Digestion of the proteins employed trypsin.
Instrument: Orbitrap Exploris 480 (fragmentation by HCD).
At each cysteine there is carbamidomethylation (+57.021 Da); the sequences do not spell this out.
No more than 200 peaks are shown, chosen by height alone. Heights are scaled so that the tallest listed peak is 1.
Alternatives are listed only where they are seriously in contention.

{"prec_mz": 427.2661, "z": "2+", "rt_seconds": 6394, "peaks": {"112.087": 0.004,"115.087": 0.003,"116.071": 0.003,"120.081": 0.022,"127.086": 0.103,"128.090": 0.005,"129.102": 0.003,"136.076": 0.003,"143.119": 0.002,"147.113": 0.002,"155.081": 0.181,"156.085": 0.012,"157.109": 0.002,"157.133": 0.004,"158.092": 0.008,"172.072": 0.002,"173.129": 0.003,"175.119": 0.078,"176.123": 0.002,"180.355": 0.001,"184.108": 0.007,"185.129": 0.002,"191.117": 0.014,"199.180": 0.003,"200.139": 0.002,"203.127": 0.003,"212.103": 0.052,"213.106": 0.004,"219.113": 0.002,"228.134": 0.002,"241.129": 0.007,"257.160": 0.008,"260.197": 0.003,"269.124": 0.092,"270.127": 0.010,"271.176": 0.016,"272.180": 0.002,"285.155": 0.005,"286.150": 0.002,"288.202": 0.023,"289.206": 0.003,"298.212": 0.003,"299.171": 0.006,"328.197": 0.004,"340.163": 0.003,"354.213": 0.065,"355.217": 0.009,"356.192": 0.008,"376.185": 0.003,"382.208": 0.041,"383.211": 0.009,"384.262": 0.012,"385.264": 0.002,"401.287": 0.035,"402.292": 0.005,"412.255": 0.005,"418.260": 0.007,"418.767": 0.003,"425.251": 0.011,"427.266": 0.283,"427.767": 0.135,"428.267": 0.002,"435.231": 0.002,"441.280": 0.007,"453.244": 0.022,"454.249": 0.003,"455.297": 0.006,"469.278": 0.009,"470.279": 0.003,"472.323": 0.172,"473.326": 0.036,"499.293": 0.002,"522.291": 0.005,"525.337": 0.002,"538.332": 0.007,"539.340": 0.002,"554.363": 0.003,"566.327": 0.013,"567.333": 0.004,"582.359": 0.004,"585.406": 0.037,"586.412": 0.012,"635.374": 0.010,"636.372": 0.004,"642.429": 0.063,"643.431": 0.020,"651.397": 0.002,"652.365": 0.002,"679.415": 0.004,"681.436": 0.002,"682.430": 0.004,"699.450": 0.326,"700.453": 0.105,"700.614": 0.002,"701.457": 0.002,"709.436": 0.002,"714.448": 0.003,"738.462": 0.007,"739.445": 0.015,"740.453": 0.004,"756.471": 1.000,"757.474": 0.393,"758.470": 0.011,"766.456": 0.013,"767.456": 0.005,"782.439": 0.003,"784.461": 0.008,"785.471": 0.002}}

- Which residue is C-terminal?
  Arginine, R.

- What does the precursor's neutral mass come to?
  Applying (m/z − 1.00728) × 2 yields 852.518 Da.

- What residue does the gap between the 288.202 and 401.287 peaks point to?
  The residue matching the gap of 113.085 is leucine or isoleucine (L/I), residue mass 113.084.

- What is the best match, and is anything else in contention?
  #1 PGGGIALLR	85%
#2 PGGGLALLR	15%

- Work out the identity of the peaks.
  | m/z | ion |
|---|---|
| 112.087 | imm. R-NH3 |
| 127.086 | a2 |
| 128.090 | a2 isotope |
| 155.081 | b2 |
| 156.085 | b2 isotope |
| 157.109 | y1-H2O |
| 157.133 | IA-CO internal |
| 158.092 | y1-NH3 |
| 172.072 | GGG internal |
| 175.119 | y1 |
| 176.123 | y1 isotope |
| 184.108 | a3 |
| 185.129 | IA internal |
| 212.103 | b3 |
| 213.106 | b3 isotope |
| 228.134 | GGI internal |
| 241.129 | a4 |
| 269.124 | b4 |
| 270.127 | b4 isotope |
| 271.176 | y2-NH3 |
| 272.180 | y2-NH3 isotope |
| 285.155 | GGGI internal |
| 288.202 | y2 |
| 289.206 | y2 isotope |
| 298.212 | IAL internal |
| 299.171 | GGIA internal |
| 354.213 | a5 |
| 355.217 | a5 isotope |
| 382.208 | b5 |
| 383.211 | b5 isotope |
| 384.262 | y3-NH3 |
| 385.264 | y3-NH3 isotope |
| 401.287 | y3 |
| 402.292 | y3 isotope |
| 418.260 | parent-H2O++ |
| 425.251 | a6 |
| 427.266 | parent++ |
| 427.767 | parent++ isotope |
| 428.267 | parent++ 2nd isotope |
| 435.231 | b6-H2O |
| 453.244 | b6 |
| 454.249 | b6 isotope |
| 455.297 | y4-NH3 |
| 472.323 | y4 |
| 473.326 | y4 isotope |
| 538.332 | a7 |
| 539.340 | a7 isotope |
| 566.327 | b7 |
| 567.333 | b7 isotope |
| 585.406 | y5 |
| 586.412 | y5 isotope |
| 642.429 | y6 |
| 643.431 | y6 isotope |
| 679.415 | b8 |
| 682.430 | y7-NH3 |
| 699.450 | y7 |
| 700.453 | y7 isotope |
| 701.457 | y7 2nd isotope |
| 739.445 | y8-NH3 |
| 740.453 | y8-NH3 isotope |
| 756.471 | y8 |
| 757.474 | y8 isotope |

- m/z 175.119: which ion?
  The peak at m/z 175.119 belongs to y1, i.e. the last residue (R), charge 1+.

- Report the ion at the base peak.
  You are looking at y8 at m/z 756.471, which corresponds to the last 8 residues (GGGIALLR), charge 1+.

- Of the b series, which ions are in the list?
  b2, b3, b4, b5, b6, b7 and b8.